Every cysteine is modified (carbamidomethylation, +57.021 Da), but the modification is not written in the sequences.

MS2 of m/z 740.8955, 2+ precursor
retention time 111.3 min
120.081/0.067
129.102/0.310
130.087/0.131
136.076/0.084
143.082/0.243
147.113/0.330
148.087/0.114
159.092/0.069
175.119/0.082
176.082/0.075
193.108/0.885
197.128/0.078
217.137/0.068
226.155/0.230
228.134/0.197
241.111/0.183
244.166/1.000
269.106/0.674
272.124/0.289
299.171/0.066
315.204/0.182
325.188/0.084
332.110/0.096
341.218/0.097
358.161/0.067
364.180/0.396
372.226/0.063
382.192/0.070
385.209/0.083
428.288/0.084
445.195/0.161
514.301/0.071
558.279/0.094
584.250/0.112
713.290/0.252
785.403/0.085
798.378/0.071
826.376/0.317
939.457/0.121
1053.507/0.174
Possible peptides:
#1 HMLSDEILNLAPK 0.99
Mods: none
Elemental formula: C65H109N17O20S
Calculated mass: 1479.7755 Da
Explained intensity: 68%
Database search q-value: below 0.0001
Species: Proteus mirabilis
Precursor neutral mass: 1479.776 Da
Order not fixed by the main ion series: H1-M2, S4-D5
Matched peaks:
147.113 y(1)
244.166 y(2)
315.204 y(3)
428.288 y(4)
269.106 b(2)
382.192 b(3)
584.250 b(5)
713.290 b(6)
826.376 b(7)
939.457 b(8)
1053.507 b(9)
129.102 y(1)-H2O
130.087 y(1)-NH3
226.155 y(2)-H2O
364.180 b(3)-H2O
241.111 a(2)
798.378 a(7)
228.134 internal-LN
299.171 internal-NLA
332.110 internal-SDE
341.218 internal-ILN
358.161 internal-DEI
445.195 internal-LSDE

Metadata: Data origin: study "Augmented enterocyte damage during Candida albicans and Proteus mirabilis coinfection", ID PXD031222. Species in the dataset: Candida albicans and Proteus mirabilis HI4320. Conditions of this sample: strain: HI4320; medium: KBM cell culture medium; treatment: none (unconditioned medium); time: 5 h. The proteins were cleaved with trypsin. The instrument was Q Exactive HF.